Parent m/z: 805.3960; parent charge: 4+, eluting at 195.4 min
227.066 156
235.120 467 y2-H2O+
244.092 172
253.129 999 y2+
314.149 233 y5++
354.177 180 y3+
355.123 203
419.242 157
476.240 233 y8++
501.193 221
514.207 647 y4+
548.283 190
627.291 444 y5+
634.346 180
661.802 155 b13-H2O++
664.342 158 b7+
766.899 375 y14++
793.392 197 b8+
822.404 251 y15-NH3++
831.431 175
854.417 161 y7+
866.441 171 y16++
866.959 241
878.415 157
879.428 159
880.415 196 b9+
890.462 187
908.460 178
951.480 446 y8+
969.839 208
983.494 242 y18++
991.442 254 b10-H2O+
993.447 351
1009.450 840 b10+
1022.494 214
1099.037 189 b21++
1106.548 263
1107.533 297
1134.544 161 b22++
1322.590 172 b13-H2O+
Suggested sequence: GAALDVHESEPFSFAQGPLKDAPNLIC(+57.02)TPH, 0.90
Modifications: carbamidomethylation on C27
Chemical formula: C143H216N38O45S
Mass error: +1.4 ppm
Bonds covered: 14 of 29
Protein: C-terminal-binding protein 2 (CTBP2, P56545)
Protein's organism: Homo sapiens
Residues the ladder does not order: G1-H7, P11-F12, S13-F14, A15-Q16, G17-D21, N24-L25, P29-H30

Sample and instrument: Material from Homo sapiens was analysed. The sample: strain: LoVo. MS/MS fragmentation: HCD.